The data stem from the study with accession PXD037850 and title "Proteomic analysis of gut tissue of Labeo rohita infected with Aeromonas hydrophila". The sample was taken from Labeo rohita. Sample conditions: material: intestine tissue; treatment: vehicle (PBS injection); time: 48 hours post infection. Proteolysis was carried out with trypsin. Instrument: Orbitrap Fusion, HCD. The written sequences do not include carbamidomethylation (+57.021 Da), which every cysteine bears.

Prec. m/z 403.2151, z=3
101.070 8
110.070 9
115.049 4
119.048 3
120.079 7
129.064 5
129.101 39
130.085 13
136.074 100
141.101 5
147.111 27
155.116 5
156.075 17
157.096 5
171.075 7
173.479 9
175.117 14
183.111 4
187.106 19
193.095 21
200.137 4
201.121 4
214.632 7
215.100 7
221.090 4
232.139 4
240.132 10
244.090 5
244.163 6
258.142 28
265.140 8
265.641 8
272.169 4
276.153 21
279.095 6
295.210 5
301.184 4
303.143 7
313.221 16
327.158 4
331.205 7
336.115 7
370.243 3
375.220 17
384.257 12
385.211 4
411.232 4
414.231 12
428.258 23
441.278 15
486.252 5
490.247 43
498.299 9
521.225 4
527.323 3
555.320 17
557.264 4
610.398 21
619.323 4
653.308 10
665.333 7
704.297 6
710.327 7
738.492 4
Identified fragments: 136.074 is immonium Y, 490.247 is y4, 129.101 is y1-H2O, 258.142 is y2-H2O, 147.111 is y1, 276.153 is y2, 193.095 is internal GY-CO, 187.106 is internal DV-CO, 375.220 is y3, 555.320 is b7, 313.221 is b3, 441.278 is b5, 130.085 is y1-NH3, 384.257 is b4, 653.308 is y5, 498.299 is b6, 101.070 is internal AG-CO, 710.327 is y6, 336.115 is internal GYD, 215.100 is internal DV, 279.095 is internal YD, 129.064 is internal AG, 295.210 is b3-H2O, 183.111 is b2-NH3, 200.137 is b2, 327.158 is y5++, 115.049 is internal GG, 221.090 is internal GY, 527.323 is a7
Sequences that fit:
1) KALAGGGYDVEK 0.99
Elemental formula: C53H86N14O18
Intensity explained: 65%
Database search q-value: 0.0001
Species: Labeo rohita